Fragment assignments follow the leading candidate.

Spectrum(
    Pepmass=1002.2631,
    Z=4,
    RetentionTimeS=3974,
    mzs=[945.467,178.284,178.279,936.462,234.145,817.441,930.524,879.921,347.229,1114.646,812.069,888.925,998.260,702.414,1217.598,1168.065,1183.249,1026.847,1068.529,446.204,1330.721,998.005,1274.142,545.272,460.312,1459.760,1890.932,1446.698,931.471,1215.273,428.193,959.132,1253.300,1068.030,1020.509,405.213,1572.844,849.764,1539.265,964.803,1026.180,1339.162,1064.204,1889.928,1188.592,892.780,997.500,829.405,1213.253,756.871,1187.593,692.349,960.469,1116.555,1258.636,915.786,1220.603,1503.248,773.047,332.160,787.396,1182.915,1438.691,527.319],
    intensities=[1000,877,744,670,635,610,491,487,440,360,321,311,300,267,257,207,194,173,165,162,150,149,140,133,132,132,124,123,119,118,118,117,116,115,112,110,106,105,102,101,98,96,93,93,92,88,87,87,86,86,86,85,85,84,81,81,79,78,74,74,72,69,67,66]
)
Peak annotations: 234.145: y2; 347.229: y3; 460.312: y4; 702.414: y6; 817.441: y7; 930.524: y8; 1114.646: y10; 1330.721: y12; 1459.760: y13; 1572.844: y14; 405.213: b3; 692.349: b11^2; 756.871: b12^2; 888.925: b14^2; 1889.928: b15; 945.467: b15^2; 1168.065: b19^2; 1217.598: b20^2; 812.069: b20^3; 1274.142: b21^2; 849.764: b21^3; 892.780: b22^3; 1446.698: b24^2; 964.803: b24^3; 1503.248: b25^2; 1026.180: b26^3; 1182.915: b30^3; 1220.603: b31^3; 879.921: b14-18^2; 936.462: b15-18^2; 998.005: prec-17^4; 332.160: int. PFS; 446.204: int. PFSN; 545.272: int. PFSNV; 998.260: prec-17^4 isotope; 1183.249: b30^3 isotope; 1890.932: b15 isotope
Candidate: IYQLNKDEHIEEYTIPFSNVIESEIALDNQIISK
Match probability: 0.99
Monoisotopic mass: 4005.0259 Da
Error: -0.6 ppm
Matched intensity: 69%
Protein's organism: Bacillus subtilis

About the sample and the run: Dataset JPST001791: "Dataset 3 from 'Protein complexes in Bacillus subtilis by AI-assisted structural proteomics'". The material is from Bacillus subtilis subsp. subtilis str. 168. Sample details: strain: 168; material: cells, soluble proteome; treatment: in-cell crosslinking with DSSO; extract: crosslinked peptides enriched by cation exchange and size exclusion chromatography. The proteins were cleaved with trypsin. The mass spectrometer used for acquisition was Orbitrap Fusion Lumos.